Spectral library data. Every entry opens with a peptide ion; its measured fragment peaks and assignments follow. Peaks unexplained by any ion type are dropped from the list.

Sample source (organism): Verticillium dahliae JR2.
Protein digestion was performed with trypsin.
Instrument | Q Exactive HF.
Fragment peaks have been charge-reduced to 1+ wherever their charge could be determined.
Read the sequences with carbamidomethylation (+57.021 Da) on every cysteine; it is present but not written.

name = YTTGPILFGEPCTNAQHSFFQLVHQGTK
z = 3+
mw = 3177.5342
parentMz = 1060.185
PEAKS
> 237.123/10% (a2)
> 247.108/11% (b2-18)
> 265.119/13% (b2)
> 268.166/11% (internal GPI)
> 324.229/9% (internal PIL)
> 341.219/13% (internal QLV)
> 348.156/6% (b3-18)
> 369.213/10% (internal TGPI)
> 381.249/6% (internal GPIL)
> 405.177/6% (b4-18)
> 415.231/7% (y4-18)
> 416.215/9% (y4-17)
> 433.240/21% (y4)
> 570.301/44% (y5)
> 615.316/9% (b6-18)
> 657.360/6% (internal PILFGE)
> 669.372/14% (y6)
> 782.450/10% (y7)
> 910.500/8% (y8)
> 1057.573/9% (y9)
> 1204.659/9% (y10)
> 1208.563/7% (y21-17^2+)
> 1291.673/20% (y11)
> 1428.739/35% (y12)
> 1627.816/6% (y14)
> 2081.994/12% (y18-18)
> 2082.959/8% (y18-17)
> 2100.007/100% (y18)
> 2268.045/8% (y20-18)
> 2286.069/66% (y20)
> 2416.087/6% (y21-17)
> 2433.131/76% (y21)
> 2528.191/6% (y22-18)
> 2546.229/46% (y22)
Match probability: 0.99